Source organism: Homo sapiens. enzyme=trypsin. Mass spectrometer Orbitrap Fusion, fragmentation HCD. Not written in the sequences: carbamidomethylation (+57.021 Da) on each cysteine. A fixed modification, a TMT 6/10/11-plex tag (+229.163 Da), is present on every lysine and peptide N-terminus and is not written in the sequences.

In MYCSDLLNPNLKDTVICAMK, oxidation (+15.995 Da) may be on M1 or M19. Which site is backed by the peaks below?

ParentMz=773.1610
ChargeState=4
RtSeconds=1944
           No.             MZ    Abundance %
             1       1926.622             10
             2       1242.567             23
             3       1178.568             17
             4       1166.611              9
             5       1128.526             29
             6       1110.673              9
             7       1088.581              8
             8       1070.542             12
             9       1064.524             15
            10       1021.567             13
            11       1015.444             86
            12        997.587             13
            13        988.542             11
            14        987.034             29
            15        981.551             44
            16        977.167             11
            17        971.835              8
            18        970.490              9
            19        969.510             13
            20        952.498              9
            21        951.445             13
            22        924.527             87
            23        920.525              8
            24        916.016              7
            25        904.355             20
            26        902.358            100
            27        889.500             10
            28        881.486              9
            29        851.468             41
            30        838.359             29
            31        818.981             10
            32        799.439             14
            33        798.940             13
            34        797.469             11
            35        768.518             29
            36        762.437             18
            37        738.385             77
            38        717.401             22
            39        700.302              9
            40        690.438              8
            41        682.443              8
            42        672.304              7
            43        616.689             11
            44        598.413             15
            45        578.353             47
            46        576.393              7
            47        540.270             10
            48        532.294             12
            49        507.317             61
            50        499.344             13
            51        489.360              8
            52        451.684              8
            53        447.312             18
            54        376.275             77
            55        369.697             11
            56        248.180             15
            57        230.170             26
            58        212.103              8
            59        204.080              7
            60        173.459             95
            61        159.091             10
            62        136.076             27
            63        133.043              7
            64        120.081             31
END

The modified site is M1, giving M[Oxidation]YCSDLLNPNLKDTVICAMK. Putting the modification on M1 matches b5 at 902.358, y12^2 at 924.527 and b6 at 1015.444; putting it on M19 does not.

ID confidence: very high
Peak assignments:
Imm-C(cam) 133.043
Imm-Y 136.076
internal-NP 212.103
whole tag 230.170
y4^2 369.697
y1 376.275
y2 507.317
b2 540.270
y3 578.353
y12^3 616.689
a3 672.304
internal-PNLK 682.443
b3 700.302
y4 738.385
y9^2 762.437
internal-PNLKD 797.469
y10^2 818.981
b5-64 838.359
y5 851.468
b5 902.358
y12-17^2 916.016
y12^2 924.527
b6-64 951.445
y13^2 981.551
b6 1015.444
b7-64 1064.524
b14^2 1070.542
b7 1128.526
y8 1166.611
b8-64 1178.568
b8 1242.567